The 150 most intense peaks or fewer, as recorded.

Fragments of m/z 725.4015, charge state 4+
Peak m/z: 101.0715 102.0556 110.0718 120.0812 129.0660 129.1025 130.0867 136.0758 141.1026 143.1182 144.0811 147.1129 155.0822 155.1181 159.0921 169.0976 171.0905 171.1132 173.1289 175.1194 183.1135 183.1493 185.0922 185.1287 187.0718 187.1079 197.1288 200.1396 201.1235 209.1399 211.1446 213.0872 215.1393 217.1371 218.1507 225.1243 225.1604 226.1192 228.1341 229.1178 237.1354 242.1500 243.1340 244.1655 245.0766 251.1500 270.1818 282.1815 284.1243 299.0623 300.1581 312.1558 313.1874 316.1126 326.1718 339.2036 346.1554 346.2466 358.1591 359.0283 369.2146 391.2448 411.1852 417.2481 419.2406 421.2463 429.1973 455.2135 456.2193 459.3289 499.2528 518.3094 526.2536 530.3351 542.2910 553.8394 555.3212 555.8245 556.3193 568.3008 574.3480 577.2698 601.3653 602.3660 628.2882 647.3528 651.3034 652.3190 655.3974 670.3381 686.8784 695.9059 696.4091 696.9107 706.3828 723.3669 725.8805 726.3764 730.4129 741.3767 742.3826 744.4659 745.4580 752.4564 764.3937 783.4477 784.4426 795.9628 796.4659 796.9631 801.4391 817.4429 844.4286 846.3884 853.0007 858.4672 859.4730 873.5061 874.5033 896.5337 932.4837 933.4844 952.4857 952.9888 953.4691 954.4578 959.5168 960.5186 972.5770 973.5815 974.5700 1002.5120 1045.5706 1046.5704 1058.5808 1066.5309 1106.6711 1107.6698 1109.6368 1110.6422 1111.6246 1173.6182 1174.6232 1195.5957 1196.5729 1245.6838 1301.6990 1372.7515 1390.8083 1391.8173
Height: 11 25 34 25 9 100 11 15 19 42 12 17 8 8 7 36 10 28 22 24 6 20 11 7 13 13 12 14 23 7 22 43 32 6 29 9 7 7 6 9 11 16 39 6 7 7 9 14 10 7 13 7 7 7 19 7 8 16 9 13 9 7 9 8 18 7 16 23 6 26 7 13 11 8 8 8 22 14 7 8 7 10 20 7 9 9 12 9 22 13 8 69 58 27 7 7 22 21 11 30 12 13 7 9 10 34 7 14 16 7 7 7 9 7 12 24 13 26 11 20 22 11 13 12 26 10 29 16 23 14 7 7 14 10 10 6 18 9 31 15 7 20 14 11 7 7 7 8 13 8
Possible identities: {"LEGELQAPDLELSLPAIHVEGLDIKAK": 0.99}
Molecular formula: C130H216N32O42 | Share of listed intensity explained: 48% | Taxon: Homo sapiens | Measured neutral mass: 2897.577 Da | Order not shown by the fragments: L1-E2, P8-D9, P15-I17, G21-L22
Peak annotations: 101.0715 = imm(Q), 102.0556 = imm(E), 110.0718 = imm(H), 129.1025 = y1-H2O, 130.0867 = y1-NH3, 147.1129 = y1, 200.1396 = y2-H2O, 201.1235 = y2-NH3, 215.1393 = a2, 218.1507 = y2, 225.1243 = b2-H2O, 243.1340 = b2, 282.1815 = int(LPA), 284.1243 = int(APD), 300.1581 = b3, 313.1874 = int(LQA), 316.1126 = int(EGE), 326.1718 = int(PDL), 346.2466 = y3, 358.1591 = int(DLE), 369.2146 = int(SLPA), 411.1852 = b4-H2O, 419.2406 = int(PAIH), 429.1973 = b4, 455.2135 = int(PDLE), 456.2193 = int(PDLE) 13C, 459.3289 = y4, 518.3094 = int(PAIHV), 542.2910 = b5, 555.3212 = y10++, 555.8245 = y10++ 13C, 568.3008 = int(PDLEL), 574.3480 = y5, 647.3528 = int(PAIHVE), 652.3190 = b6-H2O, 670.3381 = b6, 695.9059 = y13++, 696.4091 = y13++ 13C, 696.9107 = y13++ 13C2, 723.3669 = b7-H2O, 741.3767 = b7, 742.3826 = b7 13C, 744.4659 = y7, 752.4564 = y14++, 795.9628 = y15++, 796.4659 = y15++ 13C, 796.9631 = y15++ 13C2, 873.5061 = y8, 874.5033 = y8 13C, 953.4691 = b9, 972.5770 = y9, 973.5815 = y9 13C, 1066.5309 = b10, 1109.6368 = y10, 1110.6422 = y10 13C, 1195.5957 = b11, 1390.8083 = y13, 1391.8173 = y13 13C

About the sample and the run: The sample comes from Homo sapiens. Sample details: material: peripheral blood mononuclear cells; treatment: inflammatory stimulation plus dexamethasone; extract: nuclear proteins; method: Q Exactive LC-MS/MS. The digest was prepared with trypsin. Fragmentation mode: HCD.